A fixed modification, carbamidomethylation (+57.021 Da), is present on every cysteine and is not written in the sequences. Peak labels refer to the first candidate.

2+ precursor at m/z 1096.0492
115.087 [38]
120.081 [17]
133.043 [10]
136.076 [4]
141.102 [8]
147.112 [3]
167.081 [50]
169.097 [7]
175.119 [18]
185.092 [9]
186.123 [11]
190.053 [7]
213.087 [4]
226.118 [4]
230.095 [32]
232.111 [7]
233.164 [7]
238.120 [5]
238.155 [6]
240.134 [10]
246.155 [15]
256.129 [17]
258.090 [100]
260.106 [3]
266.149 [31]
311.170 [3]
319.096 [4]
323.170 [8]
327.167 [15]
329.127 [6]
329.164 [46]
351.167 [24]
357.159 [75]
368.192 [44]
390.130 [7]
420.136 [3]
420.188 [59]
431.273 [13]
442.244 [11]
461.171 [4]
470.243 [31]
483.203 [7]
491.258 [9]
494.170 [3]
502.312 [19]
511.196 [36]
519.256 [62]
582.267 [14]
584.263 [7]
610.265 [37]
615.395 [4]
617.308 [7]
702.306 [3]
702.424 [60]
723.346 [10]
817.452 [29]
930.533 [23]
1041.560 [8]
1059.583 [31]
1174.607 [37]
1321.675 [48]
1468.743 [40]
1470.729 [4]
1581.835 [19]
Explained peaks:
y4: 431.273
y5: 502.312
y6: 615.395
y7: 702.424
y8: 817.452
y9: 930.533
y10: 1059.583
y11: 1174.607
y12: 1321.675
y13: 1468.743
y14: 1581.835
b4: 351.167
b5: 511.196
b6: 610.265
b7: 723.346
y10-H2O: 1041.560
b5-NH3: 494.170
a3: 226.118
a4: 323.170
a5: 483.203
a6: 582.267
int. AAP: 240.134
int. APC: 329.127
int. PCV: 357.159
int. PCVL: 470.243
int. PCVLF: 617.308
F immonium: 120.081
C(cam) immonium: 133.043
Interpretation: [Gln->pyro-Glu]-QAAPCVLFFDELDSIAKARG
Estimated confidence: 98%
Modifications: cyclisation to pyroglutamate on the N-terminus
Elemental formula: C98H151N25O30S
Calculated mass: 2190.0779 Da
Mass error: +2.7 ppm
Intensity explained: 49%
Organism: Homo sapiens
Order not shown by the fragments: Q1-P4, K17-G20

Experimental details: The sample was prepared from Homo sapiens. Sample details: strain: SW480; material: cells; health: colon carcinoma; treatment: KP1339; extract: cytoplasmic fraction; method: Q Exactive shotgun proteomics. Precursors were fragmented using HCD.